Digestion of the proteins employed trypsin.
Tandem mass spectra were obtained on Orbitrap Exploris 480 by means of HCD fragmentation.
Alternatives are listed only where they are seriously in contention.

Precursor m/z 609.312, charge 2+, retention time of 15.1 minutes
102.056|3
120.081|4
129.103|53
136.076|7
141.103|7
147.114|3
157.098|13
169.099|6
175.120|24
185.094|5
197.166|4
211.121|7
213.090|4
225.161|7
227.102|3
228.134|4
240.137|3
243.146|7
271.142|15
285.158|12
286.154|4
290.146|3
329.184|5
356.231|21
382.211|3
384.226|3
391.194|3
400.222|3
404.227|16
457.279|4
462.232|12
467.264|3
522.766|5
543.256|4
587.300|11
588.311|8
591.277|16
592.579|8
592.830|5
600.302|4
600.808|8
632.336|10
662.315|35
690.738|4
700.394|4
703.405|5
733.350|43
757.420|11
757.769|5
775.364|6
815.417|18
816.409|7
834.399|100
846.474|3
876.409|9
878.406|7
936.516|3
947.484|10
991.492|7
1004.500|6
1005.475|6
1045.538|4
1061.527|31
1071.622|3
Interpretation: GVGGITAAEATDR
Assignment confidence: very high
Mods: none; Chemical formula: C49H84N16O20; Calculated monoisotopic mass: 1216.6048 Da; Intensity explained: 61%; Precursor neutral mass: 1216.609 Da
Peak assignments: 102.056 [Imm-E], 129.103 [a2], 157.098 [b2], 175.120 [y1], 228.134 [int(GGI)], 243.146 [a4], 271.142 [b4], 290.146 [y2], 329.184 [int(GGIT)], 356.231 [a5], 384.226 [b5], 391.194 [y3], 462.232 [y4], 467.264 [b6-H2O], 591.277 [y5], 600.302 [parent-H2O^2+], 662.315 [y6], 733.350 [y7], 834.399 [y8], 947.484 [y9], 1004.500 [y10], 1061.527 [y11]